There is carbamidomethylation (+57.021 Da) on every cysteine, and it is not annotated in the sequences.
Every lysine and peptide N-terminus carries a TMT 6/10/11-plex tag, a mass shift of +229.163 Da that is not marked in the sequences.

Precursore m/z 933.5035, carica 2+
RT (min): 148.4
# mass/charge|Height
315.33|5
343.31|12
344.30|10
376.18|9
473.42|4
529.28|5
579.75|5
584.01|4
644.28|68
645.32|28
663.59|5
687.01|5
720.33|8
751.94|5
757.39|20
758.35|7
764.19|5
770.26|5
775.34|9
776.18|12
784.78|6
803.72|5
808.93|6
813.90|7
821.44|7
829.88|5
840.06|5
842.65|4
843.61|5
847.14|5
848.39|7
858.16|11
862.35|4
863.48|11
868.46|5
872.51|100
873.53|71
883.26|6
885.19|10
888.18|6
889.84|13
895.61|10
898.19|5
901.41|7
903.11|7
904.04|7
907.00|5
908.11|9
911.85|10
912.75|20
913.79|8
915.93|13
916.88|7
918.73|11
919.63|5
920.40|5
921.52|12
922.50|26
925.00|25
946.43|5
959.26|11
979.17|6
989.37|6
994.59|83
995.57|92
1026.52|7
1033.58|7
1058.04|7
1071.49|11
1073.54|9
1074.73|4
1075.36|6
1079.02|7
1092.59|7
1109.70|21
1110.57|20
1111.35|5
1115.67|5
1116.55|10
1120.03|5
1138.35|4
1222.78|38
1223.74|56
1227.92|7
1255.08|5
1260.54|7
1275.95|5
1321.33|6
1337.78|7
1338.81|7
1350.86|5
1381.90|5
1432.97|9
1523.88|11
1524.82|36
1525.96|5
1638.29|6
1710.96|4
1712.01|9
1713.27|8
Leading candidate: LWDIN(+0.98)SGVSTQLFR
Confidence in the match: confident, 99%
Modifications: deamidation on N5
Calculated monoisotopic mass: 1864.9886 Da
Mass error: +2.1 ppm
Share of listed intensity explained: 39%
Bonds covered: 7 of 13
From protein: Guanine nucleotide-binding protein (PAPYR_234, A0ABQ8UVT2)
Species: Paratrimastix pyriformis
Observed mass: 1864.992 Da
Order not shown by the fragments: G7-V8, S9-R14
Fragment assignments: 994.59 -> y9 | 1109.70 -> y10 | 1222.78 -> y11 | 1337.78 -> y12 | 1523.88 -> y13 | 343.31 -> b1 | 529.28 -> b2 | 644.28 -> b3 | 757.39 -> b4 | 872.51 -> b5 | 959.26 -> b6 | 1115.67 -> b8 | 1092.59 -> y10-NH3 | 315.33 -> a1 | 645.32 -> b3 isotope | 758.35 -> b4 isotope | 873.53 -> b5 isotope

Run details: The sample derives from Paratrimastix pyriformis. Sample details: material: cells; tmt channels: differential centrifugation subcellular fractions (LOPIT). Digest: trypsin. Peptides were fragmented with CID and the spectra were recorded on Orbitrap Fusion. MS2 resolution: low (0.5 m/z tolerance).